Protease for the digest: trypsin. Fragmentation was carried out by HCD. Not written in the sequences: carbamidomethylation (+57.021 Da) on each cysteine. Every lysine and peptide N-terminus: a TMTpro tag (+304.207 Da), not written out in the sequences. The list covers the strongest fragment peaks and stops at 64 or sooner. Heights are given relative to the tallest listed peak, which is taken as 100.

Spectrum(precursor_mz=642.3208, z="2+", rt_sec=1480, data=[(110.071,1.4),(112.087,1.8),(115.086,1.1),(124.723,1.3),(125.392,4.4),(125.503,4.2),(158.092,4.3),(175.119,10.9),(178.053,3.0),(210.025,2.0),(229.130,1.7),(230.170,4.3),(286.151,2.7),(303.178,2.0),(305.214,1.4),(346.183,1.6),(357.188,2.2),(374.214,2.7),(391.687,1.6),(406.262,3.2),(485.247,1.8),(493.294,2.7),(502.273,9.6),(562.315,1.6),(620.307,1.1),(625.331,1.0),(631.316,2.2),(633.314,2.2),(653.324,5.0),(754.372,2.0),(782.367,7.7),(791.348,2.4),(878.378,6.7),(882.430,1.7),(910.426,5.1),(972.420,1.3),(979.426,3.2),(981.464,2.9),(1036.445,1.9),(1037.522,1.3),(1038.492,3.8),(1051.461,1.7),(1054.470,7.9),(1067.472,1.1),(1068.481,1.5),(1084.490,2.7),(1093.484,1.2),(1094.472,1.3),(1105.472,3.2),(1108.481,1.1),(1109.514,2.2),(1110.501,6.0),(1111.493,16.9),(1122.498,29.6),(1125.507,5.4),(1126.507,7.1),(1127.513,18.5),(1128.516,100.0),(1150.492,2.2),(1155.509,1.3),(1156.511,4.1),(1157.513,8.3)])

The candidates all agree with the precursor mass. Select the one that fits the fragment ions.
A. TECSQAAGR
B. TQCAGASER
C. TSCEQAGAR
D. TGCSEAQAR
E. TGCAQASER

Option C. Count of matched b and y ions: 10 for A, 4 for B, 15 for C, 7 for D and 4 for E.

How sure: 99%
Fragment assignments:
y1 175.119
y3 303.178
y4 374.214
y5 502.273
y6 631.316
y7 791.348
y8 878.378
b1 406.262
b2 493.294
b3 653.324
b4 782.367
b5 910.426
b6 981.464
b7 1038.492
b8 1109.514
y1-NH3 158.092
y2-NH3 229.130
y3-NH3 286.151
y4-NH3 357.188
y5-NH3 485.247
a3 625.331
a4 754.372
a5 882.430
precursor-H2O++ 633.314
Imm-R-NH3 112.087
tag ion 305.214